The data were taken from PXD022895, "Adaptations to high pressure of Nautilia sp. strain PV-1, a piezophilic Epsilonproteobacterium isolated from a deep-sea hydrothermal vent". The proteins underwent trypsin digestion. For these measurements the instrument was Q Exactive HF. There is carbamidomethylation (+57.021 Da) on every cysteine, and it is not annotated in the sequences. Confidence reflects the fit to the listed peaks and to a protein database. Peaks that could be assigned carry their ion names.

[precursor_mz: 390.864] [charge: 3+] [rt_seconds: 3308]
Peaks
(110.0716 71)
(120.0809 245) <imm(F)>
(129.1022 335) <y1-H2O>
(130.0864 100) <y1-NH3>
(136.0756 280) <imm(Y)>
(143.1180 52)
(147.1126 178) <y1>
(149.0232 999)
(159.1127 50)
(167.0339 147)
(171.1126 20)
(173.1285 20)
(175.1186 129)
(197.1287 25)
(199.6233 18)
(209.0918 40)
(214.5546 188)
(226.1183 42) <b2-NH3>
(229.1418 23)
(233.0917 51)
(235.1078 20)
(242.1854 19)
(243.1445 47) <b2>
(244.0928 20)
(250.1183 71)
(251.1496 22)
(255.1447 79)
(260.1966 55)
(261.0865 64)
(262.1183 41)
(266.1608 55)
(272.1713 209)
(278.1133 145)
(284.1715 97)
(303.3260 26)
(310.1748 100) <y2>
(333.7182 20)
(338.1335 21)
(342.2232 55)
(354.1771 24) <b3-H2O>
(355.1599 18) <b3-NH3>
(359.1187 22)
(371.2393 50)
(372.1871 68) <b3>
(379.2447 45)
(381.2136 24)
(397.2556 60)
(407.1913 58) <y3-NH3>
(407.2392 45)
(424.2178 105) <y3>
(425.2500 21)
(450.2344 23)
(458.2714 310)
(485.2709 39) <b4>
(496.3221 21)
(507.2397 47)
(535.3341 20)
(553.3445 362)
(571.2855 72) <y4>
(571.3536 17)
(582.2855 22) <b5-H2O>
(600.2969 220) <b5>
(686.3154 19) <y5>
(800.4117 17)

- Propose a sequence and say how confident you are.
  1. NKEIDFNYK | 99%